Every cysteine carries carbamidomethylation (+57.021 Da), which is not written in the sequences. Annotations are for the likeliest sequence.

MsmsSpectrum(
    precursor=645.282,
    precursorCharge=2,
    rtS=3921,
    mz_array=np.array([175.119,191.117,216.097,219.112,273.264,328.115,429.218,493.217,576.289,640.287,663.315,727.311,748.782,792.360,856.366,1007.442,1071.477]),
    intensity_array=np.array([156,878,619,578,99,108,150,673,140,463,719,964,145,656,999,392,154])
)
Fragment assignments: y7 = 856.366, y6 = 727.311, a2 = 191.117, y6-64 = 663.315, y4 = 493.217, y7-64 = 792.360, int. SQ = 216.097, b2 = 219.112, y5 = 640.287, y1 = 175.119, y4-64 = 429.218, y5-64 = 576.289
Plausible peptides:
#1 FASQESFGM[Oxidation]NR, very high
Modified residues: oxidation on M9 | Matched intensity: 89% | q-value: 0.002 | Neutral mass: 1288.549 Da

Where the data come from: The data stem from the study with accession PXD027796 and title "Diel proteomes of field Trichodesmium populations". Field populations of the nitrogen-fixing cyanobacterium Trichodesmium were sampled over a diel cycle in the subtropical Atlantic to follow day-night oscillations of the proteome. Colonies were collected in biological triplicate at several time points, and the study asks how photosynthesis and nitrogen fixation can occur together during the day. Sample conditions: organism: Trichodesmium; material: colonies of mixed morphology; setting: open ocean surface, subtropical Atlantic; extract: SDS protein extract, tryptic digest. Protein digestion was performed with trypsin. Data acquired on Q Exactive HF.